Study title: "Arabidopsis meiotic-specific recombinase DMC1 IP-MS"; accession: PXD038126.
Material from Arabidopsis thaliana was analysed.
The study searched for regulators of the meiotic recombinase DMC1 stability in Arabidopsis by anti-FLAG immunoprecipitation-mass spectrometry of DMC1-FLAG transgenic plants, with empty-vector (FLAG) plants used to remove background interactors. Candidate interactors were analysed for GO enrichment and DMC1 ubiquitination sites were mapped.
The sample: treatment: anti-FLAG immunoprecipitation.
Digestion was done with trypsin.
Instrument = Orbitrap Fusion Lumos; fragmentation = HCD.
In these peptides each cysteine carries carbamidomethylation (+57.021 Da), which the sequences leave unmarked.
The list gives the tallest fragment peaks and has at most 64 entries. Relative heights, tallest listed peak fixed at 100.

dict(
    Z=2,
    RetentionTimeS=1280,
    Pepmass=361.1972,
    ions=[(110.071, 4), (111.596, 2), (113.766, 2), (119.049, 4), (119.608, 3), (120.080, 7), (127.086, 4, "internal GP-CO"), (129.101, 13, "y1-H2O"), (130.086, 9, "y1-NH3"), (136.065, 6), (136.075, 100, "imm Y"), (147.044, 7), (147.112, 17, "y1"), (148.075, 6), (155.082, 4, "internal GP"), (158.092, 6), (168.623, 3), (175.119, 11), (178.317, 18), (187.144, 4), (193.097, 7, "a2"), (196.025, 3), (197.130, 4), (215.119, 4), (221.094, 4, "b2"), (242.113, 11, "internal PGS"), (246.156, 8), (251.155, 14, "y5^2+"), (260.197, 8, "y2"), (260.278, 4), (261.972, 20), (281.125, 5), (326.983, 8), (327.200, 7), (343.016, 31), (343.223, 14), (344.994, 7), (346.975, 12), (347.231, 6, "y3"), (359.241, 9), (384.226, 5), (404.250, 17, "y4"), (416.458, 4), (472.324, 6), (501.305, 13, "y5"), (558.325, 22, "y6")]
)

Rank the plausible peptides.
YGPGSLK
How sure: confident

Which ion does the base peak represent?
The peak at m/z 136.075 is assigned to imm Y, which represents the immonium ion of tyrosine.

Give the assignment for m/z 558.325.
m/z 558.325 is labelled y6, which refers to the last 6 residues (GPGSLK), charge 1+.

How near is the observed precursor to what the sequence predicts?
By calculation the m/z is 361.1976, which means an error of -1.1 ppm.

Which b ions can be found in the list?
b2.